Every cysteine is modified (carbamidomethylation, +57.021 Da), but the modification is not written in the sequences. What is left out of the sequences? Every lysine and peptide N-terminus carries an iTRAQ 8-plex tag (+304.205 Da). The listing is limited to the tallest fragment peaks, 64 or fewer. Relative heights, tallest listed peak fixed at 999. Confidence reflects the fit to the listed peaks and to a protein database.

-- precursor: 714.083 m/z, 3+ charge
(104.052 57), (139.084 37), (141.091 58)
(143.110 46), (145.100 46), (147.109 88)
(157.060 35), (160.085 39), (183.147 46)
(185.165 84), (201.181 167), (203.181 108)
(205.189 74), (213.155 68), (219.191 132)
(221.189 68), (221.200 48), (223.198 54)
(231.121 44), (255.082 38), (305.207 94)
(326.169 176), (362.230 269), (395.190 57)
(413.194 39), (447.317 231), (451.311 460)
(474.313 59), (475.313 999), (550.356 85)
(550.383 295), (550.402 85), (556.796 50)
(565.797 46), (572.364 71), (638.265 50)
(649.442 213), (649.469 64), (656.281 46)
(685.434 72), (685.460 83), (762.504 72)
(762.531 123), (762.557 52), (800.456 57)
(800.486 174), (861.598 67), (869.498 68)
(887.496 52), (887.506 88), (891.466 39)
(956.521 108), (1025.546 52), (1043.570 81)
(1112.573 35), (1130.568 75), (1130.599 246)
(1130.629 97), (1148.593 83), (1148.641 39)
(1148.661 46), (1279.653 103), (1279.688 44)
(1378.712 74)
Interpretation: GIPLDSSSSMVIVVK
Reliability: almost certain, 99%
Could also be: -
Modified residues: only the fixed ones; Formula: C81[13C]14H166N22[15N]2O28S; Calculated mass: 2139.2435 Da; Cleavages seen: 12 of 14; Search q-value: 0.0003; From protein: Myoferlin (Myof, B9EK95)
Annotated peaks:
(104.052 57) (imm. M), (139.084 37) (?), (141.091 58) (?)
(143.110 46) (?), (145.100 46) (?), (147.109 88) (?)
(157.060 35) (?), (160.085 39) (?), (183.147 46) (?)
(185.165 84) (?), (201.181 167) (?), (203.181 108) (?)
(205.189 74) (?), (213.155 68) (?), (219.191 132) (?)
(221.189 68) (?), (221.200 48) (?), (223.198 54) (?)
(231.121 44) (?), (255.082 38) (?), (305.207 94) (tag ion)
(326.169 176) (int(PLD)), (362.230 269) (b1), (395.190 57) (?)
(413.194 39) (?), (447.317 231) (a2), (451.311 460) (y1)
(474.313 59) (?), (475.313 999) (b2), (550.356 85) (?)
(550.383 295) (y2), (550.402 85) (?), (556.796 50) (?)
(565.797 46) (?), (572.364 71) (b3), (638.265 50) (?)
(649.442 213) (y3), (649.469 64) (?), (656.281 46) (?)
(685.434 72) (?), (685.460 83) (b4), (762.504 72) (?)
(762.531 123) (y4), (762.557 52) (?), (800.456 57) (?)
(800.486 174) (b5), (861.598 67) (y5), (869.498 68) (b6-H2O)
(887.496 52) (?), (887.506 88) (b6), (891.466 39) (?)
(956.521 108) (b7-H2O), (1025.546 52) (?), (1043.570 81) (b8-H2O)
(1112.573 35) (?), (1130.568 75) (?), (1130.599 246) (b9-H2O)
(1130.629 97) (?), (1148.593 83) (b9), (1148.641 39) (?)
(1148.661 46) (?), (1279.653 103) (b10), (1279.688 44) (?)
(1378.712 74) (b11)

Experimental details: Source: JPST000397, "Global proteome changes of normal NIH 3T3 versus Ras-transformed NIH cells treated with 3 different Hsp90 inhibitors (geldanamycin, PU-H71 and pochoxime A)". Sampled organism(s): Mus musculus. Experimental condition: material: cultured fibroblast cells; time: 24 h treatment; medium: DMEM with 10% fetal bovine serum; mixed in run: normal NIH-3T3 and Ras-transformed NIH-3T3 cells treated with vehicle (DMSO), geldanamycin, PU-H71 or pochoxime A. The protease here was trypsin. MS/MS acquired on TripleTOF 5600.